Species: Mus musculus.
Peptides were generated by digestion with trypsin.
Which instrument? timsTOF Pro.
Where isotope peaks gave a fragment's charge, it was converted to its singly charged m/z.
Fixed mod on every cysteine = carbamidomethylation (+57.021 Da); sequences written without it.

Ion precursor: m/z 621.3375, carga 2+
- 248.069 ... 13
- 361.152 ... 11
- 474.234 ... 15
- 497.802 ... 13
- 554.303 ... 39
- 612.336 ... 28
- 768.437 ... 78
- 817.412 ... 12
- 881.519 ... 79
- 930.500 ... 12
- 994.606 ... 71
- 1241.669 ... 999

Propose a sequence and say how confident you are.
#1 SCLLK(+86.04)ELHR, probability 90%

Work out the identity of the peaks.
b2 (248.069), b3 (361.152), b4 (474.234), y7^2 (497.802), y4 (554.303), prec-H2O^2 (612.336), y5 (768.437), b6 (817.412), y6 (881.519), b7 (930.500), y7 (994.606), prec (1241.669)

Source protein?
Transmembrane protein 65 (Tmem65, Q4VAE3), residues 79 to 87.

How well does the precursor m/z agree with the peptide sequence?
Taking 621.3372 as the calculated m/z, the error equals +0.5 ppm.